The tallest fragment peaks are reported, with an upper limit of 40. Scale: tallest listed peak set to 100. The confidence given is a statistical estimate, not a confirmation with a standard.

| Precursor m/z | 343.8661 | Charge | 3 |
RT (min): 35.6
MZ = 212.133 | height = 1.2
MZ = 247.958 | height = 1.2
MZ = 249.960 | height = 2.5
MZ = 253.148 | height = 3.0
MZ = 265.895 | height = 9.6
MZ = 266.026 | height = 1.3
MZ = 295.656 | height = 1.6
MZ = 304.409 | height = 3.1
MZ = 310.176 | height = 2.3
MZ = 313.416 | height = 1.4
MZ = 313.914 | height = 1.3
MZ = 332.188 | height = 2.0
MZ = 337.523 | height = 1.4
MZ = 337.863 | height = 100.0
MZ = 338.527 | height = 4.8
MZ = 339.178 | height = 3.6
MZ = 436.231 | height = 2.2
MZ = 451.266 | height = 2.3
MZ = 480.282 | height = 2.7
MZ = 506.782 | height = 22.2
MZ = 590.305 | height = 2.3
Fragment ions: 212.133 [y3 2+]; 295.656 [b6-NH3 2+]; 310.176 [y2]; 337.863 [precursor-H2O 3+]; 339.178 [b3-NH3]; 436.231 [b4-NH3]; 451.266 [y8 2+]; 480.282 [y4]; 590.305 [b6-NH3]
Best candidate: QARPPGIYK
Reliability: 99%
Competing matches: none in contention
Modified residues: none
Formula: C47H76N14O12
Calculated monoisotopic mass: 1028.5767 Da
Explained intensity: 69%
Taxon: Homo sapiens

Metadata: The sample under study is from Homo sapiens. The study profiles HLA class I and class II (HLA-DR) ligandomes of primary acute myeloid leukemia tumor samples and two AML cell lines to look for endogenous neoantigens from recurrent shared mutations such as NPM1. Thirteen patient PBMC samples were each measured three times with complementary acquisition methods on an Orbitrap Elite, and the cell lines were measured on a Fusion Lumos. Recorded for this sample: material: peripheral blood mononuclear cells; clinical group: acute myeloid leukemia; extract: HLA-bound peptides (immunoprecipitation). A protease was not used on the sample before the peptides were measured. Fragmented using CID.